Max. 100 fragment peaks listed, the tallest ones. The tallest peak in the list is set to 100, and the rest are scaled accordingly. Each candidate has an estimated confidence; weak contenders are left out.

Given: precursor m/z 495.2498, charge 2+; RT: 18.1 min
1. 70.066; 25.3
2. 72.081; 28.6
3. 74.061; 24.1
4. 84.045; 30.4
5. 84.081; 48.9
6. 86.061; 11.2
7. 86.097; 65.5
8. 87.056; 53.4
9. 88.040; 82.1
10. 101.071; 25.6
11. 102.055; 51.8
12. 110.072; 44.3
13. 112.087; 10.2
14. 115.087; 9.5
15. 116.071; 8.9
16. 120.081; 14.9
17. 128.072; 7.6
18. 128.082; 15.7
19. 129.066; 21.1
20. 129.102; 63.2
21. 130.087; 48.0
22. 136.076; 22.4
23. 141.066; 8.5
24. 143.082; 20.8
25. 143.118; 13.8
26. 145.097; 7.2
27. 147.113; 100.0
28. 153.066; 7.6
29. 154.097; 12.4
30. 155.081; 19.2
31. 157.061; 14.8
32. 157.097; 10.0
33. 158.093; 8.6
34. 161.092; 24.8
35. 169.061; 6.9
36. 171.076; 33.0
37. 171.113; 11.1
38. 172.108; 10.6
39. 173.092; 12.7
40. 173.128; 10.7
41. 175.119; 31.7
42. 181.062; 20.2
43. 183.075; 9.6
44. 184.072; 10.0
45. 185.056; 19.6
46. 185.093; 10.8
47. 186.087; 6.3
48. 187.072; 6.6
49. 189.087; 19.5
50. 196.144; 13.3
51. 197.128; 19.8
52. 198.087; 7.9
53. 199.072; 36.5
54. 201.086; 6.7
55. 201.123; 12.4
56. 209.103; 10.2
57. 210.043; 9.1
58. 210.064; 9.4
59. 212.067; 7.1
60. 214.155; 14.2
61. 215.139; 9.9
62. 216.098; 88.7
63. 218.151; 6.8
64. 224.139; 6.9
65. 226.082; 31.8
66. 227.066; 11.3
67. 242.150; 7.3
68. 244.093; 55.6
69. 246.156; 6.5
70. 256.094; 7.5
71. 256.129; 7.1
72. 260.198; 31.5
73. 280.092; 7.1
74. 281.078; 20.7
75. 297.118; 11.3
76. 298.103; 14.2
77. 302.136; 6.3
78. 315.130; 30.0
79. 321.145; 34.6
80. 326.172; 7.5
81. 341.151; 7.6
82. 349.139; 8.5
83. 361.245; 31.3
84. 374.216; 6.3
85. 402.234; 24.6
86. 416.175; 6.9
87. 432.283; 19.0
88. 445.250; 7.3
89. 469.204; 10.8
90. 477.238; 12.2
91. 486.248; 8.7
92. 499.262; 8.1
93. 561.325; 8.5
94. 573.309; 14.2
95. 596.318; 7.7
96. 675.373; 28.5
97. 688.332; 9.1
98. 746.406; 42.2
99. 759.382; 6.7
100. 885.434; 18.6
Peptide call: NEANEATLK, probability 99%
Mods: none | Chemical formula: C40H68N12O17 | Calculated monoisotopic mass: 988.4825 Da | Matched intensity: 45% | Bond coverage: 7 of 8 | Protein's organism: Caenorhabditis elegans | Neutral mass: 988.485 Da
Interpreted peaks: 147.113 = y1 +K, 260.198 = y2 +L, 361.245 = y3 +T, 432.283 = y4 +A, 561.325 = y5 +E, 675.373 = y6 +N, 746.406 = y7 +A, 244.093 = b2 +NE, 315.130 = b3 +A, 129.102 = y1-H2O, 130.087 = y1-NH3, 226.082 = b2-H2O, 227.066 = b2-NH3, 297.118 = b3-H2O, 298.103 = b3-NH3, 87.056 = a1, 216.098 = a2, 486.248 = precursor-H2O 2+, 302.136 = internal-EAT, 416.175 = internal-NEAT, 74.061 = imm. T, 84.045 = imm. E-H2O, 84.081 = imm. K-NH3, 86.097 = imm. L/I, 102.055 = imm. E

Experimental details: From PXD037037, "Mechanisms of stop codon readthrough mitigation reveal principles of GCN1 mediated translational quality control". Species in the dataset: Caenorhabditis elegans and Homo sapiens. The protease used was trypsin. Mass spectrometer Q Exactive HF, fragmentation HCD.